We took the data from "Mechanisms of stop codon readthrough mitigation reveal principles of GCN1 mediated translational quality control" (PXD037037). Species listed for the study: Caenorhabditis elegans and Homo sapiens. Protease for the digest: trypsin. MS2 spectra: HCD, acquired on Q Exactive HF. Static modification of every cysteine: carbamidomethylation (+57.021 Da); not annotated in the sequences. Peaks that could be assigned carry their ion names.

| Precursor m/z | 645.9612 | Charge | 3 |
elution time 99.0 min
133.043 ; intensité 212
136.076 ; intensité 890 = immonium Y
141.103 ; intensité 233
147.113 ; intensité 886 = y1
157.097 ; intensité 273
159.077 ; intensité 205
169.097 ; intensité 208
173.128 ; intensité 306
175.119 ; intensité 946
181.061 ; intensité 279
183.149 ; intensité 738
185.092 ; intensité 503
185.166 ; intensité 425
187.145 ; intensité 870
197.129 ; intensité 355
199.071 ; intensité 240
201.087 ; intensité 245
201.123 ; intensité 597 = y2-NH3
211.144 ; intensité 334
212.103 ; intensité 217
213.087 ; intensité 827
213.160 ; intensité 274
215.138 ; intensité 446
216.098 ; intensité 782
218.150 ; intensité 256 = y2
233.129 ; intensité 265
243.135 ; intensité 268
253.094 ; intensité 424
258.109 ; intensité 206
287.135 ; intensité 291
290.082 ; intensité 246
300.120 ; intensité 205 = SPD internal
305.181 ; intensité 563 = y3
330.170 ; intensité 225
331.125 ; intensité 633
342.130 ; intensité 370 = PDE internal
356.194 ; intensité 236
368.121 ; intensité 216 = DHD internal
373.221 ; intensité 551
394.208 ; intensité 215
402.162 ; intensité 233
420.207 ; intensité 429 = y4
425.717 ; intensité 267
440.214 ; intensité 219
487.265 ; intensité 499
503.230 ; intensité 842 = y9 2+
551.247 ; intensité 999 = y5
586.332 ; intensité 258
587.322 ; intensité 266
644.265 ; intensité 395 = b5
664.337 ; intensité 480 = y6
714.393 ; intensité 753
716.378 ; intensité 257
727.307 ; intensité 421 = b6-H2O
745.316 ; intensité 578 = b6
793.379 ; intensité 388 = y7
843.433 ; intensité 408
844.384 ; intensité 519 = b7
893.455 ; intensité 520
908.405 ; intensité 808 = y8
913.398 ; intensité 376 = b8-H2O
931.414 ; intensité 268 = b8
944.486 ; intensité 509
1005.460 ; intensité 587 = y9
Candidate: LYDHDTVSPDELMDSAK
Probability correct: 0.99
Mods: none
Monoisotopic mass: 1934.8568 Da
Error: +2.6 ppm
Share of listed intensity explained: 40%
Bonds covered: 12 of 16
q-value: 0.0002
Taxon: Caenorhabditis elegans
Observed mass: 1934.862 Da
Stretches of unproven order: L1-D5